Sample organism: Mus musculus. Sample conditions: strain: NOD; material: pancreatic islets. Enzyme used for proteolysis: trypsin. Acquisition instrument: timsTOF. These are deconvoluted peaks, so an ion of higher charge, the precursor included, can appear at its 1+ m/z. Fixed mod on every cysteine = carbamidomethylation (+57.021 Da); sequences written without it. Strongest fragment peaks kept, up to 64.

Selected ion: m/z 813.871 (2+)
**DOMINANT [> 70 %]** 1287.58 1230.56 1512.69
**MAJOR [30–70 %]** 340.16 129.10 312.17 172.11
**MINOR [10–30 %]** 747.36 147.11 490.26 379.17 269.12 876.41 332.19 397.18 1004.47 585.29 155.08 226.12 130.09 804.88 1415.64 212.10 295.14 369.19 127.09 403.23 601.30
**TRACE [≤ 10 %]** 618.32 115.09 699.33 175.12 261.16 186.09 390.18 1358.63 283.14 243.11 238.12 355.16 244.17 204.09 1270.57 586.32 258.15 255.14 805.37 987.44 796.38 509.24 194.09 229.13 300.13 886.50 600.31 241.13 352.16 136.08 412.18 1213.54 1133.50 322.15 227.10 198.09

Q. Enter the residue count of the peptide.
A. Length: 17 residues.

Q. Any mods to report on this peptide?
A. None to report.

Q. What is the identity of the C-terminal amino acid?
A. K (lysine).

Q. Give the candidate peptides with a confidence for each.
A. GGPGAGPEQEEQSAGQK (confidence 0.99)

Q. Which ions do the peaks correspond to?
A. 1287.58 is y12, 1230.56 is y11, 1512.69 is y15, 340.16 is b5, 129.10 is y1-H2O, 312.17 is a5, 747.36 is y7, 147.11 is y1, 490.26 is y5, 379.17 is b6-H2O, 269.12 is b4, 876.41 is y8, 332.19 is y3, 397.18 is b6, 1004.47 is y9, 155.08 is internal GP, 226.12 is internal PGA, 130.09 is y1-NH3, 1415.64 is y14, 212.10 is b3, 369.19 is a6, 127.09 is internal GP-CO, 403.23 is y4, 601.30 is y6-NH3, 618.32 is y6, 186.09 is internal GQ, 1358.63 is y13, 283.14 is internal GPGA, 355.16 is internal PEQ, 1270.57 is y12-NH3, 258.15 is y2-NH3, 805.37 is precursor-NH3(2+), 987.44 is y9-NH3, 509.24 is internal PGAGPE, 194.09 is b3-H2O, 600.31 is y6-H2O, 241.13 is a4, 412.18 is internal GPEQ, 1213.54 is y11-NH3, 1133.50 is y10, 322.15 is b5-H2O, 227.10 is internal PE

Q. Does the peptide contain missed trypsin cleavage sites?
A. There are none.